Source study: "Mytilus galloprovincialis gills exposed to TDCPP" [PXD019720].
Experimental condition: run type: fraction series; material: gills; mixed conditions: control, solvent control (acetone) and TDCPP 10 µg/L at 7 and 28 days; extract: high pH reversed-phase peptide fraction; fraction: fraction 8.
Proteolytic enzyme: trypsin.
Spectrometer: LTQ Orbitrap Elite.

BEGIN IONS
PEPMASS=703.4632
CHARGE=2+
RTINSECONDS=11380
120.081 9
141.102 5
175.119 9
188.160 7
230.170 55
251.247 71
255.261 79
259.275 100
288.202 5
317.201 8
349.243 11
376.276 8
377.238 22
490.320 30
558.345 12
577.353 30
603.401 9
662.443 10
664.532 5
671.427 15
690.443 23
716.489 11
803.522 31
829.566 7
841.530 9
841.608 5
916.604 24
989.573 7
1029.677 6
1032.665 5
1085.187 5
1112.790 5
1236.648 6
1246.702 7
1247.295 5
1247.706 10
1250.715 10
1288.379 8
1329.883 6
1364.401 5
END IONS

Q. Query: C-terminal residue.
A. That is lysine (K).

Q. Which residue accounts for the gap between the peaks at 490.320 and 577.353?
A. The gap comes to 87.033. The residue that fits is serine (S), residue mass 87.032.

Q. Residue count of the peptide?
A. It contains 8 residues.

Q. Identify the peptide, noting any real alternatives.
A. (+229.16)-FLSILINK(+229.16)
Reliability: 0.99

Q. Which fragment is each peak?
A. imm(F) (120.08) | cleaved tag (230.17) | a1 (349.24) | y1 (376.28) | b1 (377.24) | b2 (490.32) | b3 (577.35) | y3 (603.40) | a4 (662.44) | b4 (690.44) | y4 (716.49) | b5 (803.52) | y5 (829.57) | b6 (916.60) | y7 (1029.68)
Likely co-fragmented peptide: (+229.16)-SVAALLGFELR/2 at m/z 702.92, with y1 (175.12) | y2 (288.20) | b4 (558.35) | b5 (671.43) | b7 (841.53) | y9 (989.57)